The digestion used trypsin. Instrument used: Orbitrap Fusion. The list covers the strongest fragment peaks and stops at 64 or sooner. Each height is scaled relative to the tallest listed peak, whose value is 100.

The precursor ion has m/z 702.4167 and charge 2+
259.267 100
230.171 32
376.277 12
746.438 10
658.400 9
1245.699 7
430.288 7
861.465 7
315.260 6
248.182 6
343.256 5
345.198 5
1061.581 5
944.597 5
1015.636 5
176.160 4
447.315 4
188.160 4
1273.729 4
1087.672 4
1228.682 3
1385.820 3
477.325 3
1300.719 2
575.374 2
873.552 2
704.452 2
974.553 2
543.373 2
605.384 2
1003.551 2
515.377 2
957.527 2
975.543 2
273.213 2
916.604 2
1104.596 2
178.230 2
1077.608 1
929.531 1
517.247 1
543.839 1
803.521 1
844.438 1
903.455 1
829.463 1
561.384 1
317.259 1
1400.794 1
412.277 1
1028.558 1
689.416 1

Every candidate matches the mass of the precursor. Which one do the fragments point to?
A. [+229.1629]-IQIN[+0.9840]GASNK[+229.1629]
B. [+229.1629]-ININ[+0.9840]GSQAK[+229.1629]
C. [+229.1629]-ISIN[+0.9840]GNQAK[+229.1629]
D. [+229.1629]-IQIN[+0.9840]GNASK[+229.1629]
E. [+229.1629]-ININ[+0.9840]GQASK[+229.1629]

C
b and y ions matched in the spectrum: 4 for A, 8 for B, 15 for C, 4 for D and 4 for E.

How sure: near certain
Peak identities: 230.171 = tag ion; 376.277 = y1; 746.438 = y5; 658.400 = b4; 430.288 = b2; 861.465 = y6; 315.260 = a1; 343.256 = b1; 1061.581 = y8; 447.315 = y2; 575.374 = y3; 974.553 = y7; 543.373 = b3; 515.377 = a3; 957.527 = b7; 929.531 = a7; 844.438 = y6-NH3; 829.463 = b6; 412.277 = b2-H2O; 1028.558 = b8; 689.416 = y4